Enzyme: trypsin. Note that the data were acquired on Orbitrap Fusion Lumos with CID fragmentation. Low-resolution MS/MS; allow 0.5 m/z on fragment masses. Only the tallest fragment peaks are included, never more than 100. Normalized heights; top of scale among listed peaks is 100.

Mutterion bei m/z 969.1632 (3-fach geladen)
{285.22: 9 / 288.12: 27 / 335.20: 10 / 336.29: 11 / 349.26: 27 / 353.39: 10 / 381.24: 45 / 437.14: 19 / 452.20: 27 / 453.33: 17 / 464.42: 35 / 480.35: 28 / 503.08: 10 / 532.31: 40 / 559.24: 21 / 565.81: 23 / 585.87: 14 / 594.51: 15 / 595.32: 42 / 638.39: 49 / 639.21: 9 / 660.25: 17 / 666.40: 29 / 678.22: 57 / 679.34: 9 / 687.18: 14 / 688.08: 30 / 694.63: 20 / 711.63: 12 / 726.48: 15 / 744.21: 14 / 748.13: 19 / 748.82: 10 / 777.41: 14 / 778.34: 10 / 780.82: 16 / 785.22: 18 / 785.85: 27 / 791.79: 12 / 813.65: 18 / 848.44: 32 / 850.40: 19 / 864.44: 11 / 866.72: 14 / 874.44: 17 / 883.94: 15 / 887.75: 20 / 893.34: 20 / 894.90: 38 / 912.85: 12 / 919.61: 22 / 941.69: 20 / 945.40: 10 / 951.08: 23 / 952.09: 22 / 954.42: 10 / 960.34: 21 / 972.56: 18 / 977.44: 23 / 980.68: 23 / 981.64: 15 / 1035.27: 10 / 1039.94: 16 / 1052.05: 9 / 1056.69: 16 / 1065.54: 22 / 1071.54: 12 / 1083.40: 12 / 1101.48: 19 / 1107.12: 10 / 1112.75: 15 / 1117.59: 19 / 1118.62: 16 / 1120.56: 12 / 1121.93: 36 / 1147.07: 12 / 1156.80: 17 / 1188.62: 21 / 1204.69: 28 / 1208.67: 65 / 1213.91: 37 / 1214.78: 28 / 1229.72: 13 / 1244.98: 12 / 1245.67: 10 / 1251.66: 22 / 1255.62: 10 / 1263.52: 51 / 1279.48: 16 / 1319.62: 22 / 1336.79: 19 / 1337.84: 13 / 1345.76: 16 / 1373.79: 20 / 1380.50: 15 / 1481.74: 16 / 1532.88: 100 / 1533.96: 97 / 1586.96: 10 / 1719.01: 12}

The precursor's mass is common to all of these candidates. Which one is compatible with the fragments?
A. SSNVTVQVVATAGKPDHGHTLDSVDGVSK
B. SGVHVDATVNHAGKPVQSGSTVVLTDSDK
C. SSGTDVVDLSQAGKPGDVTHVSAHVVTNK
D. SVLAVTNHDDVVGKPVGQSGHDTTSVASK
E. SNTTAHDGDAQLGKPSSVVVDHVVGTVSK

Chosen: B (SGVHVDATVNHAGKPVQSGSTVVLTDSDK). In terms of matched b and y ions, the counts are 7 for A, 32 for B, 9 for C, 11 for D and 6 for E.

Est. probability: 99%
Fragment ions: 1532.88 (y(15)), 1533.96 (y(15) isotope), 1208.67 (y(12)), 678.22 (y(6) or b(14)-H2O²⁺), 1263.52 (y(25)²⁺), 381.24 (b(4)), 595.32 (b(6)), 894.90 (y(18)²⁺), 1213.91 (y(24)²⁺), 464.42 (y(4)), 848.44 (b(9)-H2O), 666.40 (b(7)), 480.35 (b(5)), 349.26 (y(3)), 977.44 (y(9)), 980.68 (b(10)), 1188.62 (b(12)), 893.34 (b(18)²⁺), 1373.79 (b(14)), 1336.79 (y(13)), 1117.59 (b(11)), 1279.48 (b(26)²⁺), 1118.62 (b(11) isotope), 1380.50 (b(28)²⁺), 981.64 (b(10) isotope), 777.41 (y(7)), 1337.84 (y(13) isotope), 1120.56 (y(22)²⁺), 1245.67 (b(13))